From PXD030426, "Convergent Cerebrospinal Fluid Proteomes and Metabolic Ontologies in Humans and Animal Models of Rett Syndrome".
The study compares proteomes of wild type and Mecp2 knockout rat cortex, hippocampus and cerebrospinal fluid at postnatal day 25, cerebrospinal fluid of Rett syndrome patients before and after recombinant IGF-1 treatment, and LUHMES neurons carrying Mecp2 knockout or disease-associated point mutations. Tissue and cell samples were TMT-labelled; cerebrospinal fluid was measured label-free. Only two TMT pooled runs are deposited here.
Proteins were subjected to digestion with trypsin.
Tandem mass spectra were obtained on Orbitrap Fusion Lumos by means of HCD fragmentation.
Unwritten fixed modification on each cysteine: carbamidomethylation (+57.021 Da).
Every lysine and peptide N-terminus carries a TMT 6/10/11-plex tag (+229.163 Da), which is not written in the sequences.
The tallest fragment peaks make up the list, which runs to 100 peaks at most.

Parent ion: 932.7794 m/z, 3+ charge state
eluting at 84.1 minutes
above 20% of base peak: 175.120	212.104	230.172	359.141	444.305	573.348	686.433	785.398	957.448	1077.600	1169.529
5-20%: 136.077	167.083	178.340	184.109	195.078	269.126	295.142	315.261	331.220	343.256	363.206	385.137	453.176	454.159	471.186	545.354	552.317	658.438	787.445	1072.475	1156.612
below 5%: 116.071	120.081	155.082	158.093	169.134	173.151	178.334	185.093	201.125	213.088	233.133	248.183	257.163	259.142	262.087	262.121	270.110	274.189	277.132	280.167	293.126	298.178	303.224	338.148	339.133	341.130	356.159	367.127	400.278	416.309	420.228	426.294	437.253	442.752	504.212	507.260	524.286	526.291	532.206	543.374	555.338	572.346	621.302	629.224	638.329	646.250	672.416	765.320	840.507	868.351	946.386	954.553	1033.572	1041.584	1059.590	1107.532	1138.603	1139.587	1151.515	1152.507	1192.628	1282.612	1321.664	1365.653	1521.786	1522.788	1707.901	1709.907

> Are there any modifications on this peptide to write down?
The answer is yes: oxidation on M12.

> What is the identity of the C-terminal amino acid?
R = arginine.

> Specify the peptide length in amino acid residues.
Residues: 23.

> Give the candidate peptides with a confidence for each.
{"TLEIPGNSDPNM[Oxidation]IPDGDFNSYVR": "99%"}

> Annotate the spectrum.
120.08 = immonium F, 136.08 = immonium Y, 155.08 = internal PG, 158.09 = y1-NH3, 175.12 = y1, 184.11 = internal PN-CO, 185.09 = internal DP-CO, 212.10 = internal PN, 213.09 = internal DP, 230.17 = whole tag, 257.16 = y2-NH3, 262.09 = internal NM[Oxidation], 262.12 = internal FN, 269.13 = internal PGN, 270.11 = internal PDG, 274.19 = y2, 303.22 = a1, 331.22 = b1, 356.16 = internal PGNS, 359.14 = internal PNM[Oxidation], 385.14 = internal PDGD, 416.31 = a2, 420.23 = y3-NH3, 426.29 = b2-H2O, 437.25 = y3, 444.31 = b2, 471.19 = internal PGNSD, 507.26 = y4-NH3, 524.29 = y4, 532.21 = internal PDGDF, 545.35 = a3, 555.34 = b3-H2O, 573.35 = b3, 621.30 = y5-NH3, 638.33 = y5, 646.25 = internal PDGDFN, 658.44 = a4, 686.43 = b4, 785.40 = y6, 840.51 = b6, 954.55 = b7, 957.45 = y8, 1041.58 = b8, 1072.48 = y9, 1138.60 = b9-H2O, 1139.59 = b9-NH3, 1151.52 = y10-H2O, 1152.51 = y10-NH3, 1156.61 = b9, 1169.53 = y10, 1282.61 = y11, 1365.65 = y12-CH4SO
Further peaks fit a co-eluting peptide: LTVEDPVTVEYITR [z=2] - 543.37 = b3, 552.32 = y4, 672.42 = b4, 787.45 = b5, 1077.60 = y9, 1192.63 = y10, 1321.66 = y11, 1521.79 = y13